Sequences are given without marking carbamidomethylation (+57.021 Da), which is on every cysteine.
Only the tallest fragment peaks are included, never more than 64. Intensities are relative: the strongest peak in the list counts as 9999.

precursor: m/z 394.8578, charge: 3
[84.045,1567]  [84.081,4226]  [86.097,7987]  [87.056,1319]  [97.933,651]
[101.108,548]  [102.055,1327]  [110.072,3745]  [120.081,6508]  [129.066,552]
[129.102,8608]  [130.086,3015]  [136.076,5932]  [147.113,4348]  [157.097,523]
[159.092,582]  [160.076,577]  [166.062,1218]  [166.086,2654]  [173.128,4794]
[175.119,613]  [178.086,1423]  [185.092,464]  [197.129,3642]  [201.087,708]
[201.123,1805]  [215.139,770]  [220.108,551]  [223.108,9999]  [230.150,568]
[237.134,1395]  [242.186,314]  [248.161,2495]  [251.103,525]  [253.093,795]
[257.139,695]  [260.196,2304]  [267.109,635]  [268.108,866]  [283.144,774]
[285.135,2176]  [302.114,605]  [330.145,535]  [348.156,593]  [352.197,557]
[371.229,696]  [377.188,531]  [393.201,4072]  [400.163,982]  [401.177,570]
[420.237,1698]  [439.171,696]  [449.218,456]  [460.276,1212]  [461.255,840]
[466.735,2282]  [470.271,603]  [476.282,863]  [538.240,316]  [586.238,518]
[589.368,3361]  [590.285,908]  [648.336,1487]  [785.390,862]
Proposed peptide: SYFHDWVTK (confident)
Molecular formula: C57H75N13O15
Matched intensity: 52%
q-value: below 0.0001
Source protein: HP domain-containing protein (NEMVEDRAFT_v1g203827, A7RY13)
Position in protein: 418-426
Organism: Nematostella vectensis
Neutral mass: 1181.552 Da
Fragment ions:
[84.045,1567] [unknown]  [84.081,4226] [imm. K-NH3]  [86.097,7987] [unknown]  [87.056,1319] [unknown]  [97.933,651] [unknown]
[101.108,548] [imm. K]  [102.055,1327] [unknown]  [110.072,3745] [imm. H]  [120.081,6508] [imm. F]  [129.066,552] [unknown]
[129.102,8608] [y1-H2O]  [130.086,3015] [y1-NH3]  [136.076,5932] [imm. Y]  [147.113,4348] [y1]  [157.097,523] [unknown]
[159.092,582] [imm. W]  [160.076,577] [unknown]  [166.062,1218] [unknown]  [166.086,2654] [unknown]  [173.128,4794] [unknown]
[175.119,613] [unknown]  [178.086,1423] [unknown]  [185.092,464] [unknown]  [197.129,3642] [unknown]  [201.087,708] [unknown]
[201.123,1805] [unknown]  [215.139,770] [unknown]  [220.108,551] [unknown]  [223.108,9999] [a2]  [230.150,568] [y2-H2O]
[237.134,1395] [unknown]  [242.186,314] [unknown]  [248.161,2495] [y2]  [251.103,525] [b2]  [253.093,795] [unknown]
[257.139,695] [unknown]  [260.196,2304] [unknown]  [267.109,635] [unknown]  [268.108,866] [unknown]  [283.144,774] [unknown]
[285.135,2176] [unknown]  [302.114,605] [unknown]  [330.145,535] [unknown]  [348.156,593] [unknown]  [352.197,557] [unknown]
[371.229,696] [unknown]  [377.188,531] [unknown]  [393.201,4072] [y6++]  [400.163,982] [internal FHD]  [401.177,570] [unknown]
[420.237,1698] [unknown]  [439.171,696] [internal HDW]  [449.218,456] [unknown]  [460.276,1212] [unknown]  [461.255,840] [unknown]
[466.735,2282] [y7++]  [470.271,603] [unknown]  [476.282,863] [unknown]  [538.240,316] [internal HDWV]  [586.238,518] [internal FHDW]
[589.368,3361] [unknown]  [590.285,908] [unknown]  [648.336,1487] [y5]  [785.390,862] [y6]

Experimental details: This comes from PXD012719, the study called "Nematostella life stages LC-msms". Source species: Nematostella vectensis. Proteins were subjected to digestion with trypsin. MS/MS on Q Exactive, fragmentation by HCD.